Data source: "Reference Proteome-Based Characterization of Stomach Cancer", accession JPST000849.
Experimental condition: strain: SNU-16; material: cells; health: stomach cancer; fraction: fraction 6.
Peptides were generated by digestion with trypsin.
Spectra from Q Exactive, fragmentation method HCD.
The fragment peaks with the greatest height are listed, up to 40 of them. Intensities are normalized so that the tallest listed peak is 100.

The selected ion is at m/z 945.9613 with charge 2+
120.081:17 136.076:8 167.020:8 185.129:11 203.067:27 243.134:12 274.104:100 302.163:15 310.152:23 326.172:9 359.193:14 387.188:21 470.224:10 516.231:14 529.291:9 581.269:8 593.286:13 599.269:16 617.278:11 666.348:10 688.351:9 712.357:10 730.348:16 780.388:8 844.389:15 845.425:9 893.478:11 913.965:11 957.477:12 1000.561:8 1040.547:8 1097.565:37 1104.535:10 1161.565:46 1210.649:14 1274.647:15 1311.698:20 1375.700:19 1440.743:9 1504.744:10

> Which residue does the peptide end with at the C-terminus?
K, that is, lysine.

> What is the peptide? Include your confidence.
SDALETLGFLNHYQM[Oxidation]K[Label:13C(6)15N(2)]
Conf.: 99%

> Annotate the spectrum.
b3 274.104 | y9-64 1097.565 | b2 203.067 | b4 387.188 | y11-64 1311.698 | y11 1375.700 | F immonium 120.081 | b6-18 599.269 | y10 1274.647 | y2 302.163 | y6 844.389 | y10-64 1210.649 | a4 359.193 | b5 516.231 | y4 593.286 | y7 957.477 | int LE 243.134 | b6 617.278 | int AL 185.129 | p-64^2+ 913.965 | y7-64 893.478 | y8 1104.535 | y12 1504.744 | y5-64 666.348 | b7-18 712.357 | y11^2+ 688.351 | y12-64 1440.743 | y4-64 529.291 | y6-64 780.388 | y8-64 1040.547 | Y immonium 136.076

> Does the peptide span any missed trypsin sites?
No site was missed.

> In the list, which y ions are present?
y2, y4, y6, y7, y8, y10, y11 and y12.

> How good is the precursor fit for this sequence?
The calculated value is m/z 945.9609, and the resulting error is +0.4 ppm.